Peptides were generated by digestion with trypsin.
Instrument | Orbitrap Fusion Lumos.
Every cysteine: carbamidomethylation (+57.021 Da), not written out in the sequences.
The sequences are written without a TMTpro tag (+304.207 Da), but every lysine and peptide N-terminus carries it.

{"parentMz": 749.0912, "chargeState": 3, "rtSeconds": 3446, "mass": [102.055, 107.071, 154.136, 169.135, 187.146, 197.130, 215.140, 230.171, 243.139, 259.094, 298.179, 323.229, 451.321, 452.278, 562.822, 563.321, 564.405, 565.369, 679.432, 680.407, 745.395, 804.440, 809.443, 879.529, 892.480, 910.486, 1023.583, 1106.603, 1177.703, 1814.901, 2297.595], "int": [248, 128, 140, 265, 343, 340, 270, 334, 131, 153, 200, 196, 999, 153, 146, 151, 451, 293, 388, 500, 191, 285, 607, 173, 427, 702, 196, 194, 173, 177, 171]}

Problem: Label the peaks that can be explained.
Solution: 451.32: y1, 910.49: b5, 809.44: b4, 564.41: y2, 892.48: b5-H2O, 679.43: y3, 187.15: int TL-CO, 197.13: int TL-H2O, 565.37: b2, 215.14: int TL, 102.06: imm. E, 1023.58: b6, 1106.60: b7-H2O, 259.09: int EE, 452.28: b1

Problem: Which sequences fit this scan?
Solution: FLDETLTLEEADLK - 99%